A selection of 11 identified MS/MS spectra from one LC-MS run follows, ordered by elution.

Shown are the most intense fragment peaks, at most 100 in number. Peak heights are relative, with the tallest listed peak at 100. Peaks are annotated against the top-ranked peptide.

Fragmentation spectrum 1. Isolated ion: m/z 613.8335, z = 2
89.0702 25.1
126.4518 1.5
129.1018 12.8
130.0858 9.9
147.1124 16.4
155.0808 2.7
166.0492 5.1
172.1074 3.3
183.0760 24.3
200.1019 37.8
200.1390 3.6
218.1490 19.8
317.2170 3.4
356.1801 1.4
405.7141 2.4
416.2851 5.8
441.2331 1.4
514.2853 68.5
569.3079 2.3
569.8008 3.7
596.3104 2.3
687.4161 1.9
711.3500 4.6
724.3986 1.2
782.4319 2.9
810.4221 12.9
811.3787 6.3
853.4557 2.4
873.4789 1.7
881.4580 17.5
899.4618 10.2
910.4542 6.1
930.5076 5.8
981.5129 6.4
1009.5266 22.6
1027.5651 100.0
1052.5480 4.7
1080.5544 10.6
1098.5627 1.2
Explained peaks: 147.1124 [y1 +K], 218.1490 [y2 +A], 317.2170 [y3 +V], 416.2851 [y4 +V], 687.4161 [y6 +RD], 930.5076 [y8 +GW], 1027.5651 [y9 +P], 514.2853 [y9 2+], 200.1019 [b2 +AQ], 811.3787 [b7], 910.4542 [b8 +V], 1009.5266 [b9 +V], 1080.5544 [b10 +A], 129.1018 [y1-H2O], 130.0858 [y1-NH3], 200.1390 [y2-H2O], 569.3079 [y10-H2O 2+], 569.8008 [y10-NH3 2+], 183.0760 [b2-NH3], 172.1074 [a2], 155.0808 [PG internal], 711.3500 [PGWRDV internal]
Leading candidate: AQPGWRDVVAK
Confidence in the match: almost certain, 99%
Alternatives: n/a

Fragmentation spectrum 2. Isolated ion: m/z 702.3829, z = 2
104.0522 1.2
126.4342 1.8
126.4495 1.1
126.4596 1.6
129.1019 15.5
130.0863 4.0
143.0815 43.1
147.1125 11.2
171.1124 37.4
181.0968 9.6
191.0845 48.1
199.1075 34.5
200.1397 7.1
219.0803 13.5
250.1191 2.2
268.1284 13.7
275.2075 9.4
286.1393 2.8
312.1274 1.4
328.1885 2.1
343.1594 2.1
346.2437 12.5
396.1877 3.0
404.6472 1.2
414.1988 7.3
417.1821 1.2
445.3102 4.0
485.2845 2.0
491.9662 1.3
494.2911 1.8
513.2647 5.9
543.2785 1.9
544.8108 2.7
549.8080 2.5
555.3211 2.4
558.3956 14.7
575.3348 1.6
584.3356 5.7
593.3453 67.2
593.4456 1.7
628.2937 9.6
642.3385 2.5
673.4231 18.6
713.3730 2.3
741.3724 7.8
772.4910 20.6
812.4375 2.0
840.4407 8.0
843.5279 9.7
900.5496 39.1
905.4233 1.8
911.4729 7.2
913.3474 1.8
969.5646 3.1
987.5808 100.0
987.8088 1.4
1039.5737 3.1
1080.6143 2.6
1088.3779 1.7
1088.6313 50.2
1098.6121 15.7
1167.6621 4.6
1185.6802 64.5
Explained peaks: 147.1125 [y1 +K], 275.2075 [y2 +K], 346.2437 [y3 +A], 445.3102 [y4 +V], 558.3956 [y5 +L], 673.4231 [y6 +D], 772.4910 [y7 +V], 843.5279 [y8 +A], 900.5496 [y9 +G], 987.5808 [y10 +S], 494.2911 [y10 2+], 1088.6313 [y11 +T], 1185.6802 [y12 +P], 593.3453 [y12 2+], 219.0803 [b2 +SM], 417.1821 [b4 +PT], 129.1019 [y1-H2O], 130.0863 [y1-NH3], 969.5646 [y10-H2O], 485.2845 [y10-H2O 2+], 1167.6621 [y12-H2O], 584.3356 [y12-H2O 2+], 191.0845 [a2], 171.1124 [AV internal], 181.0968 [PT-H2O internal], 199.1075 [PT internal], 200.1397 [AK internal], 268.1284 [PTS-H2O internal], 286.1393 [PTS internal], 328.1885 [VDL internal], 343.1594 [PTSG internal], 414.1988 [PTSGA internal], 513.2647 [PTSGAV internal], 104.0522 [immonium M]
Leading candidate: SMPTSGAVDLVAKK
Confidence in the match: almost certain, 99%
Alternatives: n/a

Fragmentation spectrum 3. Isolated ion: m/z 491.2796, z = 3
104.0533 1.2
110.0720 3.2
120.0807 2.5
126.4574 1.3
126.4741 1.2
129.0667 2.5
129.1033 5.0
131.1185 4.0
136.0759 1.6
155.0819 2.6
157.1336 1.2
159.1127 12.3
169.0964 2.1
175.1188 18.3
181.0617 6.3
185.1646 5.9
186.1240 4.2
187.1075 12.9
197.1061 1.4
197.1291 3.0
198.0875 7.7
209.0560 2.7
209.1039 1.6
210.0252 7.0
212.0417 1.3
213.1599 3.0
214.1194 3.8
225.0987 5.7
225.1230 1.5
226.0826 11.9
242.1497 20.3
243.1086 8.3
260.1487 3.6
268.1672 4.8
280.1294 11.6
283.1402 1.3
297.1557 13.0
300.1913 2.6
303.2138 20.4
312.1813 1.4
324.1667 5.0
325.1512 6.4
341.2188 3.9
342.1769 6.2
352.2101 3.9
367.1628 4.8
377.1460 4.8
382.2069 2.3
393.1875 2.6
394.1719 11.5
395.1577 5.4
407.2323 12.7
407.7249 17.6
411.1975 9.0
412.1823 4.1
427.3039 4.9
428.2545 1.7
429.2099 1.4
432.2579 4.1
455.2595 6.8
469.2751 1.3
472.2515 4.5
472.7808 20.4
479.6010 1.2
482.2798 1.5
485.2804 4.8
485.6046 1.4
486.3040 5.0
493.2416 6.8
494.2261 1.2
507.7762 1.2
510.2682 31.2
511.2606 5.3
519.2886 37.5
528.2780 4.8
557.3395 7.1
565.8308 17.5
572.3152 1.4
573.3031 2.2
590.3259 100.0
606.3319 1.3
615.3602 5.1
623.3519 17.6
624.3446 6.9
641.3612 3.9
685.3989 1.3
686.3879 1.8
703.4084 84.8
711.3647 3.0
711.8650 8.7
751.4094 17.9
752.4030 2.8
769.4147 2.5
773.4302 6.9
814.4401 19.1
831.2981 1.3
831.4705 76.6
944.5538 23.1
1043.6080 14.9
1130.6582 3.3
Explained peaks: 175.1188 [y1 +R], 303.2138 [y2 +K], 432.2579 [y3 +E], 519.2886 [y4 +S], 260.1487 [y4 2+], 590.3259 [y5 +A], 703.4084 [y6 +I], 352.2101 [y6 2+], 831.4705 [y7 +Q], 944.5538 [y8 +I], 472.7808 [y8 2+], 1130.6582 [y10 +SV], 565.8308 [y10 2+], 615.3602 [y11 2+ +V], 243.1086 [b2 +QN], 342.1769 [b3 +V], 429.2099 [b4 +S], 528.2780 [b5 +V], 641.3612 [b6 +I], 769.4147 [b7 +Q], 572.3152 [y5-H2O], 573.3031 [y5-NH3], 685.3989 [y6-H2O], 686.3879 [y6-NH3], 814.4401 [y7-NH3], 407.2323 [y7-H2O 2+], 407.7249 [y7-NH3 2+], 225.0987 [b2-H2O], 226.0826 [b2-NH3], 324.1667 [b3-H2O], 325.1512 [b3-NH3], 411.1975 [b4-H2O], 412.1823 [b4-NH3], 510.2682 [b5-H2O], 623.3519 [b6-H2O], 751.4094 [b7-H2O], 485.2804 [parent-H2O 3+], 485.6046 [parent-NH3 3+], 159.1127 [VS-CO internal], 169.0964 [VS-H2O internal], 185.1646 [VI-CO internal], 186.1240 [NV-CO internal], 187.1075 [VS internal], 213.1599 [VI internal], 214.1194 [NV internal], 242.1497 [IQ internal], 300.1913 [SVI internal], 341.2188 [VIQ internal]
Leading candidate: QNVSVIQIASEKR
Confidence in the match: almost certain, 99%
Alternatives: n/a

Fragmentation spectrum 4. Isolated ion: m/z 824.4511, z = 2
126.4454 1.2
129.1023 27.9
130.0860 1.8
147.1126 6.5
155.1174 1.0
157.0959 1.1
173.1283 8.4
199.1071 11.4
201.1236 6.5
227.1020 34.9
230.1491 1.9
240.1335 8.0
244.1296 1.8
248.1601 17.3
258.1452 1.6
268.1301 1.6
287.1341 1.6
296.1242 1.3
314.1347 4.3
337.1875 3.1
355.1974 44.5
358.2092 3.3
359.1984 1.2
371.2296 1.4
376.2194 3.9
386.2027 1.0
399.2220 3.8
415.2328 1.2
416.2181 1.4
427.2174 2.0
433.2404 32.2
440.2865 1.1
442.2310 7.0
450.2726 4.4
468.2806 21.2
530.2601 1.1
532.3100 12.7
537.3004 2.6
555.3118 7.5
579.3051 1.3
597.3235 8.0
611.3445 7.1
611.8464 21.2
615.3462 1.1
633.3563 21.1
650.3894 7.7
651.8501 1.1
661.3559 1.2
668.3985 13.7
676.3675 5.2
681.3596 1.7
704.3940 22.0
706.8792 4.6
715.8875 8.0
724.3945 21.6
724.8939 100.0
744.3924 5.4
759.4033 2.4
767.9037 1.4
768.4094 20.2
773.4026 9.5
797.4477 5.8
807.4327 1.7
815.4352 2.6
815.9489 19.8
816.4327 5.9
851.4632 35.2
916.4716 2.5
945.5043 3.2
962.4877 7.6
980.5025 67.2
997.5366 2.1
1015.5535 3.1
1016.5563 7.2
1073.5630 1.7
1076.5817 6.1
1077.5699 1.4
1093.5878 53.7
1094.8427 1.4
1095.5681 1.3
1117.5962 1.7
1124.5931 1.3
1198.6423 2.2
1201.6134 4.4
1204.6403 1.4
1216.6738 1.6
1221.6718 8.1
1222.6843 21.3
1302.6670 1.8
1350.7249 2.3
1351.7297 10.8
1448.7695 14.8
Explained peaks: 147.1126 [y1 +K], 248.1601 [y2 +T], 376.2194 [y3 +Q], 433.2404 [y4 +G], 532.3100 [y5 +V], 633.3563 [y6 +T], 704.3940 [y7 +A], 851.4632 [y8 +F], 980.5025 [y9 +E], 1093.5878 [y10 +I], 1221.6718 [y11 +K], 611.3445 [y11 2+], 1350.7249 [y12 +E], 724.3945 [y13 2+ +P], 767.9037 [y14 2+ +S], 201.1236 [b2 +LS], 427.2174 [b4 +PE], 555.3118 [b5 +K], 668.3985 [b6 +I], 797.4477 [b7 +E], 399.2220 [b7 2+], 1015.5535 [b9 +FA], 129.1023 [y1-H2O], 130.0860 [y1-NH3], 230.1491 [y2-H2O], 358.2092 [y3-H2O], 415.2328 [y4-H2O], 416.2181 [y4-NH3], 615.3462 [y6-H2O], 962.4877 [y9-H2O], 715.8875 [y13-NH3 2+], 759.4033 [y14-NH3 2+], 537.3004 [b5-H2O], 650.3894 [b6-H2O], 997.5366 [b9-H2O], 1198.6423 [b11-NH3], 173.1283 [a2], 815.4352 [parent-H2O 2+], 157.0959 [VG internal], 199.1071 [PE-CO internal], 227.1020 [PE internal], 240.1335 [EK-H2O internal], 258.1452 [EK internal], 287.1341 [GQT internal], 296.1242 [SPE-H2O internal], 314.1347 [SPE internal], 337.1875 [PEK-H2O internal], 355.1974 [PEK internal], 371.2296 [EKI internal], 386.2027 [TVGQ internal], 442.2310 [SPEK internal], 468.2806 [PEKI internal], 597.3235 [PEKIE internal], 744.3924 [PEKIEF internal]
Leading candidate: LSPEKIEFATVGQTK
Confidence in the match: almost certain, 99%
Alternatives: n/a

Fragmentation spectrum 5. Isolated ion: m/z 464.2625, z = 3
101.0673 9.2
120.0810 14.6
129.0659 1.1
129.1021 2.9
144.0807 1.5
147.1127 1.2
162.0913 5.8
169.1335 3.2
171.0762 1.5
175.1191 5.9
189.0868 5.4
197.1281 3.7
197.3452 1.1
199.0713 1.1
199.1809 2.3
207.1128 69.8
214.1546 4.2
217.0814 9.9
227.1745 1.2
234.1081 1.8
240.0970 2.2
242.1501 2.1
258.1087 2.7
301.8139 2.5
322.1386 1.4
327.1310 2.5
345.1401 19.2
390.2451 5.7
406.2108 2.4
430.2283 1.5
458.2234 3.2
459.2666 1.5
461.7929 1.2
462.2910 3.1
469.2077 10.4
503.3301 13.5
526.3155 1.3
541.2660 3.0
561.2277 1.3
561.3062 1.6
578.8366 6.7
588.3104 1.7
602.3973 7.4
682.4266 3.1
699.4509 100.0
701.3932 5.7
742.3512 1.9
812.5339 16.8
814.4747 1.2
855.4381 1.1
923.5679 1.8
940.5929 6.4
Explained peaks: 175.1191 [y1 +R], 390.2451 [y3 +SK], 503.3301 [y4 +L], 602.3973 [y5 +V], 699.4509 [y6 +P], 812.5339 [y7 +L], 940.5929 [y8 +Q], 578.8366 [y10 2+ +SE], 322.1386 [b3 +SFS], 682.4266 [y6-NH3], 923.5679 [y8-NH3], 461.7929 [y8-H2O 2+], 462.2910 [y8-NH3 2+], 526.3155 [y9-H2O 2+], 561.2277 [b5-H2O], 207.1128 [a2], 169.1335 [PV-CO internal], 189.0868 [SE-CO internal], 197.1281 [PV internal], 199.0713 [SE-H2O internal], 214.1546 [QL-CO internal], 217.0814 [SE internal], 240.0970 [EQ-H2O internal], 242.1501 [QL internal], 258.1087 [EQ internal], 327.1310 [SEQ-H2O internal], 345.1401 [SEQ internal], 458.2234 [SEQL internal], 120.0810 [immonium F]
Leading candidate: SFSEQLPVLSKR
Confidence in the match: almost certain, 99%
Alternatives: n/a

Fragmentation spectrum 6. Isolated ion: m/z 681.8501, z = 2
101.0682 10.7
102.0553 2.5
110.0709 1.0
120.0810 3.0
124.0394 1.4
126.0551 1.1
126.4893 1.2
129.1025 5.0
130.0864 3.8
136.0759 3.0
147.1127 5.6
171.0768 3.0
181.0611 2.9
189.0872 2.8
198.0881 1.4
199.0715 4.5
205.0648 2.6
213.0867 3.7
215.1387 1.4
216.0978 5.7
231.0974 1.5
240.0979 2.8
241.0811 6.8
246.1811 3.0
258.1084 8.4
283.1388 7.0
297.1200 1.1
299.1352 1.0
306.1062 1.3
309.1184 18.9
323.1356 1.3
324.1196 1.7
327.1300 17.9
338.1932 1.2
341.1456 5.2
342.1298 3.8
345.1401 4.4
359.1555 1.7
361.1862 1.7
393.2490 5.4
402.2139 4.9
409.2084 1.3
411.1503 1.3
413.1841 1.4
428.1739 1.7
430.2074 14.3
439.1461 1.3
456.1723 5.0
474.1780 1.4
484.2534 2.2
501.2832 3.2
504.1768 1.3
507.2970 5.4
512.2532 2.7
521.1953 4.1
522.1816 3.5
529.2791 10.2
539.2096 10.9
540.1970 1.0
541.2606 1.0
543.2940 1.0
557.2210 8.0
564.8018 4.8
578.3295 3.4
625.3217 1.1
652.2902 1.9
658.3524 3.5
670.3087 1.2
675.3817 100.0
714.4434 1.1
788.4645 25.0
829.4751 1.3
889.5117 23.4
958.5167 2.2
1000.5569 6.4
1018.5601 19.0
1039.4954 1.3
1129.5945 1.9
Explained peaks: 147.1127 [y1 +K], 246.1811 [y2 +V], 393.2490 [y3 +F], 507.2970 [y4 +N], 578.3295 [y5 +A], 675.3817 [y6 +P], 338.1932 [y6 2+], 788.4645 [y7 +L], 889.5117 [y8 +T], 1018.5601 [y9 +E], 345.1401 [b3 +ESQ], 474.1780 [b4 +E], 129.1025 [y1-H2O], 130.0864 [y1-NH3], 658.3524 [y6-NH3], 1129.5945 [y10-NH3], 564.8018 [y10-H2O 2+], 199.0715 [b2-H2O], 327.1300 [b3-H2O], 456.1723 [b4-H2O], 557.2210 [b5-H2O], 670.3087 [b6-H2O], 102.0553 [a1], 189.0872 [a2], 198.0881 [SQ-H2O internal], 213.0867 [ET-H2O internal], 215.1387 [TL internal], 216.0978 [SQ internal], 231.0974 [ET internal], 240.0979 [QE-H2O internal], 258.1084 [QE internal], 283.1388 [PAN internal], 341.1456 [QET-H2O internal], 359.1555 [QET internal], 361.1862 [NFV internal], 430.2074 [PANF internal], 529.2791 [PANFV internal], 120.0810 [immonium F]
Leading candidate: ESQETLPANFVK
Confidence in the match: almost certain, 99%
Alternatives: n/a

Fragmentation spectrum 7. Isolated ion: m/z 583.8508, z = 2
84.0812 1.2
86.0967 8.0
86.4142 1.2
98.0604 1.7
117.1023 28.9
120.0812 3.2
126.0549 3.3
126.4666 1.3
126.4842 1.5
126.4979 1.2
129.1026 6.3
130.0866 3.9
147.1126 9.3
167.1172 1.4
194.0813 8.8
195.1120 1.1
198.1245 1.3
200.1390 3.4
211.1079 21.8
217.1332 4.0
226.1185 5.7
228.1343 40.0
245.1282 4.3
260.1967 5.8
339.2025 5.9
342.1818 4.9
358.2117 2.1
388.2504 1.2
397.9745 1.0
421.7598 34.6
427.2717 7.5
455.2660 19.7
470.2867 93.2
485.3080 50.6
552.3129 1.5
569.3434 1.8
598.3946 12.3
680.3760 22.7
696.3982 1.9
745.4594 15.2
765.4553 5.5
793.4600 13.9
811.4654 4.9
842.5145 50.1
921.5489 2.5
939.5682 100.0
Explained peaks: 147.1126 [y1 +K], 260.1967 [y2 +I], 485.3080 [y4 +PQ], 598.3946 [y5 +L], 745.4594 [y6 +F], 842.5145 [y7 +P], 421.7598 [y7 2+], 939.5682 [y8 +P], 470.2867 [y8 2+], 228.1343 [b2 +VQ], 129.1026 [y1-H2O], 130.0866 [y1-NH3], 211.1079 [b2-NH3], 200.1390 [a2], 167.1172 [PP-CO internal], 195.1120 [PP internal], 198.1245 [QP-CO internal], 217.1332 [PF-CO internal], 226.1185 [QP internal], 245.1282 [PF internal], 339.2025 [LPQ internal], 342.1818 [PPF internal], 358.2117 [PFL internal], 455.2660 [PPFL internal], 680.3760 [PPFLPQ internal], 84.0812 [immonium K-NH3], 86.0967 [immonium L/I], 120.0812 [immonium F]
Leading candidate: VQPPFLPQIK
Confidence in the match: almost certain, 99%
Alternatives: n/a

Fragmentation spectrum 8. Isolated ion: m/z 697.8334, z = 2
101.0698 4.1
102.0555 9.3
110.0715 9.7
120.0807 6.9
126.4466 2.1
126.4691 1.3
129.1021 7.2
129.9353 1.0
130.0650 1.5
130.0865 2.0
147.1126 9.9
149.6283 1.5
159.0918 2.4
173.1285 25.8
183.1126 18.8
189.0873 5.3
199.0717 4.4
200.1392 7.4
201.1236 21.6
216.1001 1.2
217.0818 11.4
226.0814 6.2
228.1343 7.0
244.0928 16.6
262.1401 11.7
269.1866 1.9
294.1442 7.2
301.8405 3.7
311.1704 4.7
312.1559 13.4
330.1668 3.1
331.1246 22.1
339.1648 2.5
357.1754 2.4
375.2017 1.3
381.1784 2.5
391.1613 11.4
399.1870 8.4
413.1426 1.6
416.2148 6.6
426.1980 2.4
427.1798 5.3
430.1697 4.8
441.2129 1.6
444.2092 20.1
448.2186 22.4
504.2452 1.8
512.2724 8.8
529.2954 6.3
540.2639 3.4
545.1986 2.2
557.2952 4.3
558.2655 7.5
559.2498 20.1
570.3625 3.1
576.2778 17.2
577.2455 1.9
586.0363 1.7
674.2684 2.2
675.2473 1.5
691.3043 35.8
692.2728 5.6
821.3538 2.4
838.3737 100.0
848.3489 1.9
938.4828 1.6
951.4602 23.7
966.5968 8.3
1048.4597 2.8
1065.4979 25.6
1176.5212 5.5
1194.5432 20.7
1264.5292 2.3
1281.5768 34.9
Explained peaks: 147.1126 [y1 +K], 262.1401 [y2 +D], 448.2186 [y3 +W], 576.2778 [y4 +Q], 691.3043 [y5 +D], 838.3737 [y6 +F], 951.4602 [y7 +I], 1065.4979 [y8 +N], 1194.5432 [y9 +E], 1281.5768 [y10 +S], 201.1236 [b2 +IS], 330.1668 [b3 +E], 444.2092 [b4 +N], 557.2952 [b5 +I], 129.1021 [y1-H2O], 130.0865 [y1-NH3], 558.2655 [y4-H2O], 559.2498 [y4-NH3], 821.3538 [y6-NH3], 183.1126 [b2-H2O], 312.1559 [b3-H2O], 426.1980 [b4-H2O], 427.1798 [b4-NH3], 540.2639 [b5-NH3], 173.1285 [a2], 416.2148 [a4], 529.2954 [a5], 189.0873 [SE-CO internal], 199.0717 [SE-H2O internal], 200.1392 [NI-CO internal], 216.1001 [EN-CO internal], 217.0818 [SE internal], 226.0814 [EN-H2O internal], 228.1343 [NI internal], 244.0928 [EN internal], 331.1246 [SEN internal], 339.1648 [ENI-H2O internal], 357.1754 [ENI internal], 375.2017 [NIF internal], 391.1613 [FDQ internal], 430.1697 [DQW internal], 504.2452 [ENIF internal], 545.1986 [DQWD internal], 101.0698 [immonium Q], 102.0555 [immonium E], 120.0807 [immonium F], 159.0918 [immonium W]
Leading candidate: ISENIFDQWDK
Confidence in the match: almost certain, 99%
Alternatives: n/a

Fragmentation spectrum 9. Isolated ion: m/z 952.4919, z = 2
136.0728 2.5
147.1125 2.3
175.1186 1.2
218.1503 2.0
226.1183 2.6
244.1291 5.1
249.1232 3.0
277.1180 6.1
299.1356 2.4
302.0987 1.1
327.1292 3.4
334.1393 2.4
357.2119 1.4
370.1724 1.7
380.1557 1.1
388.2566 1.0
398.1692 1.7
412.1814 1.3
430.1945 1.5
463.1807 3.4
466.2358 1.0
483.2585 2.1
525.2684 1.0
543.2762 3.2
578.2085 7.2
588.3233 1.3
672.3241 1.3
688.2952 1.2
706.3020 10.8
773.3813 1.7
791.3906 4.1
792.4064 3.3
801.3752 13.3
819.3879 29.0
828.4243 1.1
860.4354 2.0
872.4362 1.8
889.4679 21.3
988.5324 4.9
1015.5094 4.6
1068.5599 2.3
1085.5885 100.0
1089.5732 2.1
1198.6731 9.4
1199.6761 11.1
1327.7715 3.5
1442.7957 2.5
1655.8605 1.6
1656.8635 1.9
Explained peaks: 175.1186 [y1 +R], 588.3233 [y5], 792.4064 [y7 +GF], 889.4679 [y8 +P], 988.5324 [y9 +V], 1085.5885 [y10 +P], 1198.6731 [y11 +I], 277.1180 [b2 +FE], 334.1393 [b3 +G], 463.1807 [b4 +E], 578.2085 [b5 +D], 706.3020 [b6 +K], 819.3879 [b7 +I], 1015.5094 [b9 +PV], 872.4362 [y8-NH3], 1068.5599 [y10-NH3], 688.2952 [b6-H2O], 801.3752 [b7-H2O], 249.1232 [a2], 791.3906 [a7], 244.1291 [DK internal], 302.0987 [GED internal], 357.2119 [DKI internal], 430.1945 [GEDK internal], 1199.6761 [y11 isotope]
Leading candidate: FEGEDKIPVPGFWGGLR
Confidence in the match: almost certain, 99%
Alternatives: n/a

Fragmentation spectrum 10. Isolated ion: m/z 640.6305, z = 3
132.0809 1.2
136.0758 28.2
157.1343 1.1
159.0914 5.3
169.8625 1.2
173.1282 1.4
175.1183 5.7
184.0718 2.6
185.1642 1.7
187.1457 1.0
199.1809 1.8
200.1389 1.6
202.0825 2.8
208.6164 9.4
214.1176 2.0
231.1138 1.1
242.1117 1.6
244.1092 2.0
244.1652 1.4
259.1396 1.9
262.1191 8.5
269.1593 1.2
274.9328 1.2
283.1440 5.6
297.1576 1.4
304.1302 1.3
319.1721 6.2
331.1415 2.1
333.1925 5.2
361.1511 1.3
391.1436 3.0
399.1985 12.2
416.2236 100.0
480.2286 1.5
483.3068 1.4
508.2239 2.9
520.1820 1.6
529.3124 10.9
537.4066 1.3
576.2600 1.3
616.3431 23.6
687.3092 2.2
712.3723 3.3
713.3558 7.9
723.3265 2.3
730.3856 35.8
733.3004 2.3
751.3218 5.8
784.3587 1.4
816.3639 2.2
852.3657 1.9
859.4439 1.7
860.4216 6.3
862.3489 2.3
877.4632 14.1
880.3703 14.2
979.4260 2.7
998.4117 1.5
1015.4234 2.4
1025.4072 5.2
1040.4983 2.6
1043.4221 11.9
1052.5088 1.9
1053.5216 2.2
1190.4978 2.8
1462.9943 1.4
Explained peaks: 175.1183 [y1 +R], 319.1721 [y3 +GS], 416.2236 [y4 +P], 208.6164 [y4 2+], 529.3124 [y5 +L], 616.3431 [y6 +S], 730.3856 [y7 +N], 877.4632 [y8 +F], 1040.4983 [y9 +Y], 262.1191 [b3 +FGG], 508.2239 [b5 +VM(ox)], 751.3218 [b7 +GW], 880.3703 [b8 +E], 1043.4221 [b9 +Y], 1190.4978 [b10 +F], 399.1985 [y4-NH3], 712.3723 [y7-H2O], 713.3558 [y7-NH3], 859.4439 [y8-H2O], 860.4216 [y8-NH3], 244.1092 [b3-H2O], 733.3004 [b7-H2O], 816.3639 [b8-CH4SO], 862.3489 [b8-H2O], 979.4260 [b9-CH4SO], 1025.4072 [b9-H2O], 480.2286 [a5], 723.3265 [a7], 852.3657 [a8], 184.0718 [NS-H2O internal], 202.0825 [NS internal], 214.1176 [GGV internal], 242.1117 [PGS internal], 304.1302 [GVM(ox) internal], 391.1436 [M(ox)GW internal], 136.0758 [immonium Y], 159.0914 [immonium W]
Leading candidate: FGGVM(ox)GWEYFNSLPGSR
Confidence in the match: almost certain, 99%
Alternatives: n/a

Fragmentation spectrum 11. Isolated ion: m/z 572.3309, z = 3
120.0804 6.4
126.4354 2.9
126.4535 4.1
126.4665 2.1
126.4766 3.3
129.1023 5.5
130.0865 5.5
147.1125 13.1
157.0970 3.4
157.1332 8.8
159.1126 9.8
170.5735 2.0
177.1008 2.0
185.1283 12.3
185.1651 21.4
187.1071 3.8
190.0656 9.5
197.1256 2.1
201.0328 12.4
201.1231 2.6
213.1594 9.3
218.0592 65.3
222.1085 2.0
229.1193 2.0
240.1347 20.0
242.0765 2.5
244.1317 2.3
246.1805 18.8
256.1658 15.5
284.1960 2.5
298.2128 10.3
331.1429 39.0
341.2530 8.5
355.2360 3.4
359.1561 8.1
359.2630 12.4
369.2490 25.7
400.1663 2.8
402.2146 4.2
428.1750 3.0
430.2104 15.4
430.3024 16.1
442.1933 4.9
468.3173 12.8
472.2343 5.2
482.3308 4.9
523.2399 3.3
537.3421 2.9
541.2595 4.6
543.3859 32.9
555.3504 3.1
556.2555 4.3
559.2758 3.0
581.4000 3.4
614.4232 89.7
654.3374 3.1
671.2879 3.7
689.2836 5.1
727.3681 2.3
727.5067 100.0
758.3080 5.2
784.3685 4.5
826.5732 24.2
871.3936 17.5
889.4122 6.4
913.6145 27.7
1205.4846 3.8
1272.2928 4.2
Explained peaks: 147.1125 [y1 +K], 246.1805 [y2 +V], 359.2630 [y3 +I], 430.3024 [y4 +A], 543.3859 [y5 +L], 614.4232 [y6 +A], 727.5067 [y7 +L], 826.5732 [y8 +V], 913.6145 [y9 +S], 218.0592 [b2 +GC(cam)], 331.1429 [b3 +I], 430.2104 [b4 +V], 689.2836 [b7 +GSD], 889.4122 [b9 +LS], 129.1023 [y1-H2O], 130.0865 [y1-NH3], 341.2530 [y3-H2O], 556.2555 [b6-H2O], 671.2879 [b7-H2O], 784.3685 [b8-H2O], 871.3936 [b9-H2O], 190.0656 [a2], 402.2146 [a4], 157.0970 [VG internal], 157.1332 [LA-CO internal], 159.1126 [SV-CO internal], 185.1283 [LA internal], 185.1651 [IV-CO internal], 187.1071 [SV internal], 201.1231 [LS internal], 213.1594 [IV internal], 229.1193 [DL internal], 256.1658 [ALA internal], 284.1960 [VLA internal], 298.2128 [LAL internal], 359.1561 [VGSD internal], 369.2490 [LALA internal]
Leading candidate: GC(cam)IVGSDLSVLALAIVK
Confidence in the match: almost certain, 99%
Alternatives: n/a

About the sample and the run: The specimen is from Sordaria macrospora. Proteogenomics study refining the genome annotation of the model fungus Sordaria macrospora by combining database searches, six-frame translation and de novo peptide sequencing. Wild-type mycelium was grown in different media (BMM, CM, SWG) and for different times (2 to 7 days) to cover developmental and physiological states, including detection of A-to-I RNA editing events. Digestion was done with trypsin.